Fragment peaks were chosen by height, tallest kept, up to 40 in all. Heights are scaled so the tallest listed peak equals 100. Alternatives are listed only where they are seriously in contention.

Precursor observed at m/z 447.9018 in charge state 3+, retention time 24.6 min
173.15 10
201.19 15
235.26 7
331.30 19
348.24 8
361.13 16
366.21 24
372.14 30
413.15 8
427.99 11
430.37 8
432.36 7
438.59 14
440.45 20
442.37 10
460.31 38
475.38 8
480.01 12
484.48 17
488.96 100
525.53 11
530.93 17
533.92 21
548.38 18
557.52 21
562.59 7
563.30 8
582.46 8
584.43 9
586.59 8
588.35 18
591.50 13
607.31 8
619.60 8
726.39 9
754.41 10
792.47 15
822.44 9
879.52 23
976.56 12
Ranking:
1) DLHPSGFKE(cam)VR (likely)
Annotated peaks:
201.19  a2
348.24  b3-H2O
366.21  b3
372.14  y9+++
440.45  y7++
460.31  y3
488.96  y8++
548.38  y9-H2O++
557.52  y9++
584.43  b10++
588.35  y4
607.31  b6
754.41  b7
792.47  y6
879.52  y7
976.56  y8

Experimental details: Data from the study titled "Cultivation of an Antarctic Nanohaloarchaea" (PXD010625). Recorded for this sample: run type: fraction series; organism: Candidatus Nanohaloarchaeum antarcticus with Halorubrum lacusprofundi (enrichment co-culture); material: cells (whole cell protein extract); extract: SDS-PAGE gel slice, in-gel trypsin digest; fraction: gel slice below 52 kDa. Proteins were subjected to digestion with trypsin. These spectra were measured on Orbitrap Fusion Lumos. Fragment masses are of low resolution, good to about 0.5 m/z.